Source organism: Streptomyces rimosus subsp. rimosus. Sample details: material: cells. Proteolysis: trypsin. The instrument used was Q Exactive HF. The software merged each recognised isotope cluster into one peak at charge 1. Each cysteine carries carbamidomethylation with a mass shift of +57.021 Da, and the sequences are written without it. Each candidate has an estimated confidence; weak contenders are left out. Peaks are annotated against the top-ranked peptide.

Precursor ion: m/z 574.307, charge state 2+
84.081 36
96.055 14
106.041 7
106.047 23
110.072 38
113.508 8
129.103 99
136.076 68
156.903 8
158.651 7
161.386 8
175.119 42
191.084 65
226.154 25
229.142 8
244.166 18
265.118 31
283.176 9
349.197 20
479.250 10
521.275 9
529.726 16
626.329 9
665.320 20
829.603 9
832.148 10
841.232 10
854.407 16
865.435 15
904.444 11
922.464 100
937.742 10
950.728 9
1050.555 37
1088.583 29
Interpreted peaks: y1 175.12; y5 521.28; y7 665.32; y9 865.44; y10 922.46; y11 1050.56; b2 226.15; b3 283.18; y10-H2O 904.44; imm. K-NH3 84.08
Rank 1: PKGSLSGGTSTR
How sure: 0.99
Runners-up: none found
From protein: DNA-binding protein (SRIMR7_11350, A0ABY3YXR5); Residues: 105-116; Species: Streptomyces rimosus; Peptide ends: one end was not made by the enzyme; Stretches of unproven order: S4-L5, S6-G7, G8-T11